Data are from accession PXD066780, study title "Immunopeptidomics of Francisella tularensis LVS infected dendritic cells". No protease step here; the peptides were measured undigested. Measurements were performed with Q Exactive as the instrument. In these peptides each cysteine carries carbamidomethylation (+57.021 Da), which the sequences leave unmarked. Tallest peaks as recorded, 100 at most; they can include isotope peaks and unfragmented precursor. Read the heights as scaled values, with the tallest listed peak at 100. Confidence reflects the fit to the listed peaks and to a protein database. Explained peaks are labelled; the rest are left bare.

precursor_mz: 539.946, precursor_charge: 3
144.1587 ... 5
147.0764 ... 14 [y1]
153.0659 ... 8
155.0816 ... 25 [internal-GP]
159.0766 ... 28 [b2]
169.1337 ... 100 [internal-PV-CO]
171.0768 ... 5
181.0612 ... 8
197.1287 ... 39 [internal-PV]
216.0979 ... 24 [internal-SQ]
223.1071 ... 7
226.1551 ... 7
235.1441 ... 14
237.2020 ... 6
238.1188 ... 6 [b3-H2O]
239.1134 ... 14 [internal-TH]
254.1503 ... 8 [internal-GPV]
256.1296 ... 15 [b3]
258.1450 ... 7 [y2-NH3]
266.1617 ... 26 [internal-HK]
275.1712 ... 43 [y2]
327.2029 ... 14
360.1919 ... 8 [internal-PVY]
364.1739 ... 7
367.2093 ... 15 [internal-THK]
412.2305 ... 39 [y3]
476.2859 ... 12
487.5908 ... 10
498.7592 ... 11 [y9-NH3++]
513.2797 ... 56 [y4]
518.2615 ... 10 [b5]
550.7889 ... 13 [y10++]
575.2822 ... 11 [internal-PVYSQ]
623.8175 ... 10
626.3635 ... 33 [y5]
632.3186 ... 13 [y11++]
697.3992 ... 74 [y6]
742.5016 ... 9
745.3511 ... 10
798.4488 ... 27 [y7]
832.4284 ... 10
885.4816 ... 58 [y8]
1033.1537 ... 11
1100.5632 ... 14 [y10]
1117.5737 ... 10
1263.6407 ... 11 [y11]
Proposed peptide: TGPVYSQSTALTHKQ
Chance of being right: 99%
Modifications: none | Formula: C70H112N20O24 | Calculated mass: 1616.8158 Da | Share of listed intensity explained: 82% | Bond coverage: 12 of 14 | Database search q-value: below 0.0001 | From protein: Cullin-associated NEDD8-dissociated protein 1 (Cand1, Q6ZQ38) | Residues: 780-794 | Species: Mus musculus | Order not shown by the fragments: T1-G2, S6-Q7